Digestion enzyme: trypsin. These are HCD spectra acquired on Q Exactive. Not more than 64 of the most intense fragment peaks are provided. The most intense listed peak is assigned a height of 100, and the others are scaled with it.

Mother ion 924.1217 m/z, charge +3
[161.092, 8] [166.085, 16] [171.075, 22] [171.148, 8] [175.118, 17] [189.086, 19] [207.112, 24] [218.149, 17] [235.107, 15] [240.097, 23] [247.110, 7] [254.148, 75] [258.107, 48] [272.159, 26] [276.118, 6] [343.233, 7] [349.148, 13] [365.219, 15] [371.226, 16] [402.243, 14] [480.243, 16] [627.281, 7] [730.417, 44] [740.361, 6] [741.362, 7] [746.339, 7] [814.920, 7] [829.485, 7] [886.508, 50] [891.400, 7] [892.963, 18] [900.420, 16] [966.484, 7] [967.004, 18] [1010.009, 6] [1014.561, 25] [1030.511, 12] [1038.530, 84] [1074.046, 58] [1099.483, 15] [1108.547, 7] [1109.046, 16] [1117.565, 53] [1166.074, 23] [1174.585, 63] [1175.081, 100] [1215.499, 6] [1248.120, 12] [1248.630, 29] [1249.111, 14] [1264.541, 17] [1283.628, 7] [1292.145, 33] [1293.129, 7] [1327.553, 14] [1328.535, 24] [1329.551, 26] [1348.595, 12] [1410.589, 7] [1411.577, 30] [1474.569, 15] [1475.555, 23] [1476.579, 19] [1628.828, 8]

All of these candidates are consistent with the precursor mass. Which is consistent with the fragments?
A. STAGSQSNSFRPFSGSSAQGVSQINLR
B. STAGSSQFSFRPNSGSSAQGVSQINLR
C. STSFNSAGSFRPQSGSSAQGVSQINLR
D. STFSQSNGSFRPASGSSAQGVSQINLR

Candidate C.

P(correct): 99%
Ions assigned: 161.092 a2, 171.075 b2-H2O, 175.118 y1, 189.086 b2, 207.112 int(SF-CO), 235.107 int(SF), 258.107 b3-H2O, 276.118 b3, 349.148 int(SFN), 402.243 y3, 730.417 y6, 814.920 y16^2+, 829.485 y7, 886.508 y8, 892.963 y17^2+, 1010.009 y19^2+, 1014.561 y9, 1038.530 y20^2+, 1074.046 y21^2+, 1108.547 y22-H2O^2+, 1109.046 y22-NH3^2+, 1117.565 y22^2+, 1166.074 y23-NH3^2+, 1174.585 y23^2+, 1175.081 y23^2+ 13C, 1248.120 y24^2+, 1248.630 y24^2+ 13C, 1628.828 y16